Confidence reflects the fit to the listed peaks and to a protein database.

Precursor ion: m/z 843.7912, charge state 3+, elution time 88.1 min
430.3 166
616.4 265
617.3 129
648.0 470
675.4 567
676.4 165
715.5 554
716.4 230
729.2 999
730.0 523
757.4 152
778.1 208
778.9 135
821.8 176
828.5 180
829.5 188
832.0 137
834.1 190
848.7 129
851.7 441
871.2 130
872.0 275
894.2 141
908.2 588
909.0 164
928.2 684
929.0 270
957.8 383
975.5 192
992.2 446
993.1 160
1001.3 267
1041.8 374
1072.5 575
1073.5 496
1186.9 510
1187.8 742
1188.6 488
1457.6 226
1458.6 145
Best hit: (tmt)-GLC(nem)RPENIGYPFLVSVPASR
Match confidence: fairly high
Could also be: n/a
Modified residues: a TMT 6/10/11-plex tag on the N-terminus and N-ethylmaleimide on C3
Molecular formula: C112[13C]4H182N29[15N]O31S
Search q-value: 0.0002
Species: Mus musculus
Observed mass: 2528.352 Da
Order not fixed by the main ion series: G1-G9, P17-R20
Fragment ions:
y(4) 430.3
y(6) 616.4
y(6) 13C 617.3
b(9)++ 648.0
y(7) 715.5
y(7) 13C 716.4
b(10)++ 729.2
b(11)++ 778.1
y(8) 828.5
b(12)++ 851.7
b(13)++ 908.2
b(14)++ 957.8
y(9) 975.5
b(15)++ 1001.3
y(10) 1072.5
y(10) 13C 1073.5
b(10) 1457.6
b(10) 13C 1458.6

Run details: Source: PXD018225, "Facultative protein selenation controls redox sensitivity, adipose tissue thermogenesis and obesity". organism=Mus musculus. Digestion of the proteins employed trypsin. Instrument = LTQ Orbitrap Velos; fragmentation = CID. The fragment scans are low resolution (about ±0.5 m/z).